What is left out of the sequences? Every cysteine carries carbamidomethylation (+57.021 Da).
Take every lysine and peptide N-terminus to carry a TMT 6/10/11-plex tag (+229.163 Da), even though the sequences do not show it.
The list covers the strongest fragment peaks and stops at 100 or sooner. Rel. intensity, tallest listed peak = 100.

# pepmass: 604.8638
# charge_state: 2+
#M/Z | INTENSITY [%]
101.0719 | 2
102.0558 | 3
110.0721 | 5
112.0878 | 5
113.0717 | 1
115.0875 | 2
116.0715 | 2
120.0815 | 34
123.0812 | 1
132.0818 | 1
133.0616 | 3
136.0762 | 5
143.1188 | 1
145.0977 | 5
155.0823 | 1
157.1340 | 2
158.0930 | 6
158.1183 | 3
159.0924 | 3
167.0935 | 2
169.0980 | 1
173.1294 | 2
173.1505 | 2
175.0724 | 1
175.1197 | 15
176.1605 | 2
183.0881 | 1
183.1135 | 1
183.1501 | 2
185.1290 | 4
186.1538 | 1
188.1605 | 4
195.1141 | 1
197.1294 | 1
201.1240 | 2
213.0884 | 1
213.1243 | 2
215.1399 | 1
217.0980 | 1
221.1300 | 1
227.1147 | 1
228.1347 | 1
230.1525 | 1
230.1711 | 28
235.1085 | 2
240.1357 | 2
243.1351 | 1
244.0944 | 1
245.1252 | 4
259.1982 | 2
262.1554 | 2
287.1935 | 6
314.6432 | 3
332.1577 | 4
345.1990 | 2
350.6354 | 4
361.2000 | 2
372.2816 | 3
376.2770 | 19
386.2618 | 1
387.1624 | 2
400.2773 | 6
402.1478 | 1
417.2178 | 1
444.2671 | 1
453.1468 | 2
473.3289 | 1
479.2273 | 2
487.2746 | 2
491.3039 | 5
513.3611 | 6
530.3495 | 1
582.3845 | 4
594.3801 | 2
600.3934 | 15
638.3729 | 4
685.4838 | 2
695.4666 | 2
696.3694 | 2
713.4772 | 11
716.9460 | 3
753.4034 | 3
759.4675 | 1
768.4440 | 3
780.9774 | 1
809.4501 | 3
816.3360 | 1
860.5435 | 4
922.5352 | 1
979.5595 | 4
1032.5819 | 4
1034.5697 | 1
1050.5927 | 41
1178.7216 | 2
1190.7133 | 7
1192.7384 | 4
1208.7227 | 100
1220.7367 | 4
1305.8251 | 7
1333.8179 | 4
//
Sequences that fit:
* GLLSLFSSR (prob. 0.99)
Modified residues: only the fixed ones | Molecular formula: C52[13C]4H94N13[15N]O15 | Theoretical neutral mass: 1207.7128 Da | Share of listed intensity explained: 54% | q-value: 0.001 | Precursor neutral mass: 1207.713 Da
Labelled peaks: 112.09 [immonium R-NH3], 120.08 [immonium F], 158.09 [y1-NH3], 175.12 [y1], 230.17 [whole tag], 245.13 [y2-NH3], 259.20 [a1], 262.16 [y2], 287.19 [b1], 332.16 [y3-NH3], 372.28 [a2], 400.28 [b2], 479.23 [y4-NH3], 513.36 [b3], 582.38 [b4-H2O], 600.39 [b4], 685.48 [a5], 695.47 [b5-H2O], 696.37 [y6], 713.48 [b5], 809.45 [y7], 860.54 [b6], 922.54 [y8], 1208.72 [parent]

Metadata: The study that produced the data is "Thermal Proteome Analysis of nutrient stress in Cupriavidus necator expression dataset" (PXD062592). The sample originates from Cupriavidus necator H16. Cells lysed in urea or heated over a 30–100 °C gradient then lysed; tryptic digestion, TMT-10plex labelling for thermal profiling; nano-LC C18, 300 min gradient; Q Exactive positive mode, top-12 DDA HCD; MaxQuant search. Conditions of this sample: strain: H16; material: cells. Digestion of the proteins employed trypsin. Recorded on Q Exactive. The software merged each recognised isotope cluster into one peak at charge 1.